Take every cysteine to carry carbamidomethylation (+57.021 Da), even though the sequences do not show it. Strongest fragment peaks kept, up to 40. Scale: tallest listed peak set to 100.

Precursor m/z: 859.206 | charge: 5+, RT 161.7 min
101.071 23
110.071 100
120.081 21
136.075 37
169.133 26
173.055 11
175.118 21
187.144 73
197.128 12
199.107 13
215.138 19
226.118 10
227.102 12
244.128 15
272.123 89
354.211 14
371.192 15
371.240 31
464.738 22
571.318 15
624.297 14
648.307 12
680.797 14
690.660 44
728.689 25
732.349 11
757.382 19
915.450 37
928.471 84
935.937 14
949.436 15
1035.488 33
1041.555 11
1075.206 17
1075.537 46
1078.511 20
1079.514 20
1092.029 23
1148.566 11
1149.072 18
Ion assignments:
y1 175.12
y3 371.24
y5 571.32
y7 757.38
y9 915.45
y10 1078.51
y26^3+ 949.44
b2 173.06
b3 272.12
b4 371.19
y3-NH3 354.21
a3 244.13
int(VP-CO) 169.13
int(VP) 197.13
int(PE-CO) 199.11
int(PE) 227.10
imm. Q 101.07
imm. H 110.07
imm. Y 136.08
y10 isotope 1079.51
Matches:
1) GDVVPEGNDLIIHSADHSHAGEYICIATNQYGTGEAEPVR (prob. 0.90)
Modifications: only the fixed ones; Calculated mass: 4290.9876 Da; Bonds covered: 10 of 39; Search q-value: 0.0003; Observed mass: 4290.994 Da

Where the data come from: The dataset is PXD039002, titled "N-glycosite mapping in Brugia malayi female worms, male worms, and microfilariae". The sample derives from Brugia malayi. Conditions of this sample: material: whole worms; time: adult male; treatment: PNGase F deglycosylation in 18O water; extract: total tryptic peptides (no enrichment). The sample was digested using trypsin. Mass spectrometer used: Q Exactive.